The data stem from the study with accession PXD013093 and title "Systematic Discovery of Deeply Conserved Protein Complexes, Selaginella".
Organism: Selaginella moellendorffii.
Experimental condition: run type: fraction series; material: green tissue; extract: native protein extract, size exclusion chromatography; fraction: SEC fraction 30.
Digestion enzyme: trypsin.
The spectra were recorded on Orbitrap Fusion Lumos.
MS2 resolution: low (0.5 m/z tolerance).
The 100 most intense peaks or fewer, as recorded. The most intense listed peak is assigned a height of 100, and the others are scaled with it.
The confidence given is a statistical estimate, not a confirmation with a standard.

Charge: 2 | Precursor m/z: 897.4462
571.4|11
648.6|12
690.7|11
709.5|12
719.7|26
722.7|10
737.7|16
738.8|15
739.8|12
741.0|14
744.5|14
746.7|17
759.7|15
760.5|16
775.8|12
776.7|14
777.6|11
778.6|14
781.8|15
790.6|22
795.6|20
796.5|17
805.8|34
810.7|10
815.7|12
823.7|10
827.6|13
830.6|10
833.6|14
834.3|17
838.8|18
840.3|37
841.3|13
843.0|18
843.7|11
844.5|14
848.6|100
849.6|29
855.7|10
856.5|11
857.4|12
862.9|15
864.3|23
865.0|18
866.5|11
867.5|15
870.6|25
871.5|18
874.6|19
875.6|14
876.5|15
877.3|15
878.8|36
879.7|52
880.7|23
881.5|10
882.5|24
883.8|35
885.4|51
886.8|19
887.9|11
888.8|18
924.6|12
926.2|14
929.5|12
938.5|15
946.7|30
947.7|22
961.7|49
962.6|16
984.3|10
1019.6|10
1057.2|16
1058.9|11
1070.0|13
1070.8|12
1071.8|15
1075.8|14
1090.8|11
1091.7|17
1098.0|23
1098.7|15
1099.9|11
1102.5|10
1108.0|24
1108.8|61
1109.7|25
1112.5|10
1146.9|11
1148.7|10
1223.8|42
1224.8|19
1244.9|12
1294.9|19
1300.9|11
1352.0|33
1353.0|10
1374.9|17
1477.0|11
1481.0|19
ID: AIEEGADFIEADITATK, confident, 99%
Elemental formula: C78H124N18O30 | Error: +2.7 ppm | Share of listed intensity explained: 33% | Residues whose order the peaks leave open: A1-I2, D12-K17
Interpreted peaks:
- 648.6: y6
- 719.7: y7
- 848.6: y8
- 961.7: y9
- 1108.8: y10
- 1223.8: y11
- 1294.9: y12
- 1352.0: y13
- 1481.0: y14
- 805.8: y15++
- 571.4: b6
- 833.6: b8
- 946.7: b9
- 830.6: y8-H2O
- 1090.8: y10-H2O
- 1091.7: y10-NH3
- 888.8: precursor-H2O++
- 849.6: y8 13C
- 947.7: b9 13C
- 962.6: y9 13C
- 1109.7: y10 13C
- 1224.8: y11 13C
- 1353.0: y13 13C